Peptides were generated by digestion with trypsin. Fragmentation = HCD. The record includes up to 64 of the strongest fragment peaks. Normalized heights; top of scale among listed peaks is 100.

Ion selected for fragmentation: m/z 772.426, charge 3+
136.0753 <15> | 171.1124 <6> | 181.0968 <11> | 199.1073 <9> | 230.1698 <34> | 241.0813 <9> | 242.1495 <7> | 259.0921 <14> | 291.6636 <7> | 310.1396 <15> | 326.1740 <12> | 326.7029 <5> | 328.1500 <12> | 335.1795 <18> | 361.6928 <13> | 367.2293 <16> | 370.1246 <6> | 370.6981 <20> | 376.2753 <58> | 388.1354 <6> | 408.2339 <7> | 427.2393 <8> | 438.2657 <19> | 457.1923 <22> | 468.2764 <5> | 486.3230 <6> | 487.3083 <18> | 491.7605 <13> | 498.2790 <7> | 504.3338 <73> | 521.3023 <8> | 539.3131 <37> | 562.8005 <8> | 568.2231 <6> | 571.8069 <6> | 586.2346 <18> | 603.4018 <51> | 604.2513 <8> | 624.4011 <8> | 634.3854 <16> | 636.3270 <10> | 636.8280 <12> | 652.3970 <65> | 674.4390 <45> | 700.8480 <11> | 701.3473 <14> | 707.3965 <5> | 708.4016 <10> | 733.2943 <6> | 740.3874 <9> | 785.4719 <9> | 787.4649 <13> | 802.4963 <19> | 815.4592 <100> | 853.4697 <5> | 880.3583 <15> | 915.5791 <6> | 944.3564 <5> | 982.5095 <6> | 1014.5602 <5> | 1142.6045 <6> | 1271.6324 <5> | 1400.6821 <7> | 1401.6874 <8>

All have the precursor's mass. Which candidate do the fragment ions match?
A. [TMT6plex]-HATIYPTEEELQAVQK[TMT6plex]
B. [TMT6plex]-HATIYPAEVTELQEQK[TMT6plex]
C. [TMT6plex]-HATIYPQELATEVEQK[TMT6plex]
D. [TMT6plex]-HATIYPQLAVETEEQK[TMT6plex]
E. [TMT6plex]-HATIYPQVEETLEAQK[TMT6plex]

[TMT6plex]-HATIYPTEEELQAVQK[TMT6plex] (A).

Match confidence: confident
Fragment assignments: 136.08: imm Y, 171.11: int. AV, 181.10: int. PT-H2O, 199.11: int. PT, 230.17: whole tag, 241.08: int. EE-H2O, 242.15: int. LQ, 259.09: int. EE, 310.14: int. PTE-H2O, 326.70: b4 2+, 328.15: int. PTE, 367.23: b1, 370.12: int. EEE-H2O, 376.28: y1, 388.14: int. EEE, 408.23: b5 2+, 438.27: b2, 457.19: int. PTEE, 486.32: y2-H2O, 487.31: y2-NH3, 498.28: b7-H2O 2+, 504.33: y2, 521.30: b3-H2O, 539.31: b3, 562.80: b8-H2O 2+, 571.81: b8 2+, 586.23: int. PTEEE, 603.40: y3, 624.40: a4, 634.39: b4-H2O, 636.33: b9 2+, 636.83: b9 2+ 13C, 652.40: b4, 674.44: y4, 700.85: b10 2+, 701.35: b10 2+ 13C, 785.47: y5-NH3, 787.46: a5, 802.50: y5, 815.46: b5, 915.58: y6, 1142.60: b8, 1400.68: b10, 1401.69: b10 13C
Looks chimeric with: [TMT6plex]-THNSALEYNIFEGM[Oxidation]EC[Carbamidomethyl]R (3+), giving 468.28: b2, 740.39: b5, 853.47: b6, 944.36: y7, 982.51: b7